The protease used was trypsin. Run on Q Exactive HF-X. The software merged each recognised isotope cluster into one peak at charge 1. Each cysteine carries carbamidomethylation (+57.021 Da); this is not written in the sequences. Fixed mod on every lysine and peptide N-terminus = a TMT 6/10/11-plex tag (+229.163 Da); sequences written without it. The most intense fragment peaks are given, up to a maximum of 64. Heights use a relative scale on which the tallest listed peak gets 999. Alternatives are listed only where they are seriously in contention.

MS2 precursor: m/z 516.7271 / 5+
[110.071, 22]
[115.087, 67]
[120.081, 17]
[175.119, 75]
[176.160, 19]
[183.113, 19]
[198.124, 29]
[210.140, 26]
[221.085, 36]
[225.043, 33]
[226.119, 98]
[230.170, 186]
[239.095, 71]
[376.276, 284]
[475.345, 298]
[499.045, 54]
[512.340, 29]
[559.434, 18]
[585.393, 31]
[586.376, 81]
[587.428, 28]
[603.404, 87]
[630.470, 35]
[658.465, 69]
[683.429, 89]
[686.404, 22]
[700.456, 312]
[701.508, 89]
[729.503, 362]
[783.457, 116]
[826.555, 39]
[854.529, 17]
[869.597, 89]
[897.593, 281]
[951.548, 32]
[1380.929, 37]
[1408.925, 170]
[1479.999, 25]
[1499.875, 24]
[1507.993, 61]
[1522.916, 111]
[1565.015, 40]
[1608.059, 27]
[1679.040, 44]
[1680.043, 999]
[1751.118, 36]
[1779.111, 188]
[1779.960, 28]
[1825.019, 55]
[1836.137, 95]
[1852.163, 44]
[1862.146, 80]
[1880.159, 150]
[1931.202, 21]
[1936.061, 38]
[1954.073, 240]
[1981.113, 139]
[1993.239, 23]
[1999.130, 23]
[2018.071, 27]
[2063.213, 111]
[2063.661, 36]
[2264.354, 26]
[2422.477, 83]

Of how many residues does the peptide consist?
17 residues.

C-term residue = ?
K, lysine.

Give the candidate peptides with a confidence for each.
1. KAAPAPGKVGDVTPQVK: 99%

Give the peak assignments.
y1 = 376.276; y2 = 475.345; y3 = 603.404; y4 = 700.456; b1 = 587.428; b2 = 658.465; b3 = 729.503; b4 = 826.555; b5 = 897.593; b8 = 1408.925; b9 = 1507.993; b10 = 1565.015; b11 = 1680.043; b12 = 1779.111; b13 = 1880.159; y3-H2O = 585.393; y3-NH3 = 586.376; y4-NH3 = 683.429; b13-H2O = 1862.146; a1 = 559.434; a2 = 630.470; a3 = 701.508; a5 = 869.597; a8 = 1380.929; a9 = 1479.999; a12 = 1751.118; a13 = 1852.163; int(PQ-CO) = 198.124; int(PQ) = 226.119; int(PGK) = 512.340; int(PGKVGD) = 783.457; tag ion = 230.170

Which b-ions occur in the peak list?
b1, b2, b3, b4, b5, b8, b9, b10, b11, b12 and b13.